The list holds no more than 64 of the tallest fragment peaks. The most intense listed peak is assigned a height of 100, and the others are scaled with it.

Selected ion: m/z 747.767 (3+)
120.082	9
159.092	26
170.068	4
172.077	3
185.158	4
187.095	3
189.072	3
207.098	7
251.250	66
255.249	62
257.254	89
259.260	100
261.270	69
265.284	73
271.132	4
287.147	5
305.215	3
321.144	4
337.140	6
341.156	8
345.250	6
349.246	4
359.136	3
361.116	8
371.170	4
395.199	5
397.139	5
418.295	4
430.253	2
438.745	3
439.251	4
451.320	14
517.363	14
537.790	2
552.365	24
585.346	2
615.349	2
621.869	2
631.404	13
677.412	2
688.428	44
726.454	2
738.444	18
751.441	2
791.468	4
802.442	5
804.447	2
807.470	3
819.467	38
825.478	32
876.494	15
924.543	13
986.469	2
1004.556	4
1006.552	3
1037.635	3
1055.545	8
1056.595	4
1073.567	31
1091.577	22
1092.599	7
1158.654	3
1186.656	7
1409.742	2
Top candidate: [TMTpro]-LVNGMGQSLIVSWTK[TMTpro] [confident]
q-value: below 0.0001
Taxon: Cricetulus griseus
Observed mass: 2240.279 Da
Order not fixed by the main ion series: none
Fragment annotation: 688.43 -> b4; 819.47 -> b5; 825.48 -> y4; 1073.57 -> b8-18; 159.09 -> immonium W; 552.37 -> y2; 1091.58 -> b8; 738.44 -> y3; 876.49 -> b6; 451.32 -> y1; 517.36 -> b2; 924.54 -> y5; 631.40 -> b3; 1186.66 -> b9-18; 802.44 -> b5-17; 791.47 -> a5; 418.30 -> b1; 1004.56 -> b7; 1037.64 -> y6; 305.22 -> tag ion; 807.47 -> y4-18

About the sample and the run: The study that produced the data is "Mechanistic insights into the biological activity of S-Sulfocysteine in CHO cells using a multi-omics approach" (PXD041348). Derived from Cricetulus griseus. The sample: run type: fraction series; strain: CHO-K1 GS; material: cells; extract: tryptic peptides, high pH reversed-phase fraction; fraction: fraction 4. Proteins were proteolysed with trypsin. Source instrument: timsTOF Pro.